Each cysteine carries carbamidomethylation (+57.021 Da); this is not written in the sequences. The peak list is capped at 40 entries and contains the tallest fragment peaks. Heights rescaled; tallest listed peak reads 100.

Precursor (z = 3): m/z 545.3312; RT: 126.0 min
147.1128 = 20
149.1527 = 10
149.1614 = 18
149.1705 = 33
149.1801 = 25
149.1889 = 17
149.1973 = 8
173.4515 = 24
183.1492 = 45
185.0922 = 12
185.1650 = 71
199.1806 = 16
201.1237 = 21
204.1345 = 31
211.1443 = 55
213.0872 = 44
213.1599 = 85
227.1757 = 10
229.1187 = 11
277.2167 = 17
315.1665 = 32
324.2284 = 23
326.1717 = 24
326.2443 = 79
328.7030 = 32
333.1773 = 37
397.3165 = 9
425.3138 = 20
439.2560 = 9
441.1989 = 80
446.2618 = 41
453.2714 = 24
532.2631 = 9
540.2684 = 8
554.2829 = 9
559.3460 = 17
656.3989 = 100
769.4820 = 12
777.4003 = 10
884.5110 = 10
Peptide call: VIIVPDIDLPLIEGK (confidence 0.99)
Modified residues: none | Intensity explained: 85% | Source protein: UDP-3-O-acylglucosamine N-acyltransferase (lpxD, Q8R6D9) | Protein positions: 57-71 | Species: Fusobacterium nucleatum | Measured neutral mass: 1632.972 Da | Residues the ladder does not order: V1-I2, P5-I7
Assigned peaks: y1 at 147.1128, y2 at 204.1345, y3 at 333.1773, y4 at 446.2618, y5 at 559.3460, y6 at 656.3989, y6^2 at 328.7030, y7 at 769.4820, y8 at 884.5110, b2 at 213.1599, b3 at 326.2443, b4 at 425.3138, y3-H2O at 315.1665, a2 at 185.1650, a4 at 397.3165, int. LP-CO at 183.1492, int. PD-CO at 185.0922, int. II-CO at 199.1806, int. DI-CO at 201.1237, int. LP at 211.1443, int. PD at 213.0872, int. II at 227.1757, int. DI at 229.1187, int. LPL at 324.2284, int. PDI at 326.1717, int. IDLP at 439.2560, int. PDID at 441.1989, int. PLIE at 453.2714, int. PDIDL at 554.2829

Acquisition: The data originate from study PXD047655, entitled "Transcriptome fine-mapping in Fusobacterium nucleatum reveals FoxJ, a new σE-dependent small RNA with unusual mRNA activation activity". Origin (species): Fusobacterium nucleatum subsp. nucleatum ATCC 23726. Sample conditions: strain: ATCC 23726; material: cells; genome: NZ_CP028109.1. The proteins had been digested by trypsin. Tandem mass spectra were obtained on Orbitrap Fusion by means of HCD fragmentation.